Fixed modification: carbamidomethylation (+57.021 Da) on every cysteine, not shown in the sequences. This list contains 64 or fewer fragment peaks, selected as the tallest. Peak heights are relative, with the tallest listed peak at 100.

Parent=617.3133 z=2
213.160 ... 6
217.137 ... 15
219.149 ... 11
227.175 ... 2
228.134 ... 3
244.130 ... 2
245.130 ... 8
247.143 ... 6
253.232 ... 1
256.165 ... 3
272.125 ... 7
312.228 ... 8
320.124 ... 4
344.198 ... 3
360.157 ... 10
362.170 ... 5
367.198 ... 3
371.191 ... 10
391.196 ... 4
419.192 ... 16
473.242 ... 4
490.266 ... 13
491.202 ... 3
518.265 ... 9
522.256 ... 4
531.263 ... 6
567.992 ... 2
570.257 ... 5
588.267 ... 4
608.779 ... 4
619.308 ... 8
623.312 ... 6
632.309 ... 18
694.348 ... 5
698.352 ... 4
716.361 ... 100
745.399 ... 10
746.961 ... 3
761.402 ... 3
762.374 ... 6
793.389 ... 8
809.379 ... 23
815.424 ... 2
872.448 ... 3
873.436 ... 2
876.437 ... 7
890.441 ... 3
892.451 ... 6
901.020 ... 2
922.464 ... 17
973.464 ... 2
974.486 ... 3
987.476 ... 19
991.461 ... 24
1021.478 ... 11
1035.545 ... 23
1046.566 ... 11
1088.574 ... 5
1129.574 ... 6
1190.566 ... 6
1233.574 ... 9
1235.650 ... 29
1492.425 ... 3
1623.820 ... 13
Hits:
#1 VFDGVPPPYDK [0.99]
Formula: C59H84N12O17 | Calculated mass: 1232.6077 Da | Mass error: +3.5 ppm | Explained intensity: 39% | Taxon: Nematostella vectensis | Measured neutral mass: 1232.612 Da | Stretches of unproven order: V1-F2, P8-K11
Fragment annotation: [(219.149, "a2"), (244.130, "y2-H2O"), (247.143, "b2"), (272.125, "DGV internal"), (320.124, "FDG internal"), (362.170, "b3"), (391.196, "a4"), (419.192, "b4"), (490.266, "a5"), (518.265, "b5"), (522.256, "y4"), (570.257, "PPPYD internal"), (619.308, "y5"), (694.348, "b7-H2O"), (698.352, "y6-H2O"), (716.361, "y6"), (815.424, "y7"), (872.448, "y8"), (987.476, "y9")]

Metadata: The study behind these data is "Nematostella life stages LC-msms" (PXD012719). The sample under study is from Nematostella vectensis. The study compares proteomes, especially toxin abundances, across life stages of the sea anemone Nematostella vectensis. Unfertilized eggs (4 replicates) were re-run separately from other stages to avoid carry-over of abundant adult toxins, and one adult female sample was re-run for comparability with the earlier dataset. Protein cleavage by trypsin. Data were collected on Q Exactive. The peak lists were processed by MaxQuant, which moves fragments of known charge to their 1+ m/z.